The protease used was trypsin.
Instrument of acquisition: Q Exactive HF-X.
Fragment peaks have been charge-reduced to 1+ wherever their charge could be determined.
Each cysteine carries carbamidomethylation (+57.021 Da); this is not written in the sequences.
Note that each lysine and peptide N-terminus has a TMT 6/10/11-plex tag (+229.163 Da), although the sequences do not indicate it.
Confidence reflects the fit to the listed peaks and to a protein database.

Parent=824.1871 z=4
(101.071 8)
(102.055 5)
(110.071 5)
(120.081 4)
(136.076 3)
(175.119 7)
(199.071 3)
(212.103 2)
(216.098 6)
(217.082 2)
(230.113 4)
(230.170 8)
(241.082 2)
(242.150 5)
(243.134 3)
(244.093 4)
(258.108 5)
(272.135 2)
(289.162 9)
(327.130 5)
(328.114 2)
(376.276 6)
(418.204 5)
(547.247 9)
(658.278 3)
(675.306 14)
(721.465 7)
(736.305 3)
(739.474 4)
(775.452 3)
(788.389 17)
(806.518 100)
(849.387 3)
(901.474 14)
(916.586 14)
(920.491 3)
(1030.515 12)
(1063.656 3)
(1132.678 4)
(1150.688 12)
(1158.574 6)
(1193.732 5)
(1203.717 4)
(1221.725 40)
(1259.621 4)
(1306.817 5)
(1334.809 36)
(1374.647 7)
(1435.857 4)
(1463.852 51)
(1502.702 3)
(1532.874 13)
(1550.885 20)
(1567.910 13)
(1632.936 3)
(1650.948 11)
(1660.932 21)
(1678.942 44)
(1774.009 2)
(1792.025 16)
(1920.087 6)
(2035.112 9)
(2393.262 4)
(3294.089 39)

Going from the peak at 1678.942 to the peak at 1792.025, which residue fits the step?
The distance between the peaks is 113.083, which fits the residue mass of leucine or isoleucine (L/I), 113.084.

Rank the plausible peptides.
LTKDFSALESQLQDTQELLQEENR (0.99)

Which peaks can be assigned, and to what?
175.119,y1
289.162,y2
418.204,y3
547.247,y4
675.306,y5
788.389,y6
901.474,y7
1030.515,y8
1158.574,y9
1259.621,y10
1374.647,y11
1502.702,y12
916.586,b4
1063.656,b5
1150.688,b6
1221.725,b7
1334.809,b8
1463.852,b9
1550.885,b10
1678.942,b11
1792.025,b12
1920.087,b13
2035.112,b14
2393.262,b17
272.135,y2-NH3
658.278,y5-NH3
1132.678,b6-H2O
1203.717,b7-H2O
1532.874,b10-H2O
1660.932,b11-H2O
1774.009,b12-H2O
1193.732,a7
1306.817,a8
1435.857,a9
1650.948,a11
199.071,int. ES-H2O
212.103,int. TQ-H2O
216.098,int. SQ
217.082,int. ES
230.113,int. TQ
242.150,int. QL
243.134,int. LE
244.093,int. QD
258.108,int. QE
101.071,imm Q
102.055,imm E
120.081,imm F
230.170,intact tag

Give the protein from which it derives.
Myosin-9 (MYH9, P35579), residues 1299 to 1322.

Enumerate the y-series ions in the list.
y1, y2, y3, y4, y5, y6, y7, y8, y9, y10, y11 and y12.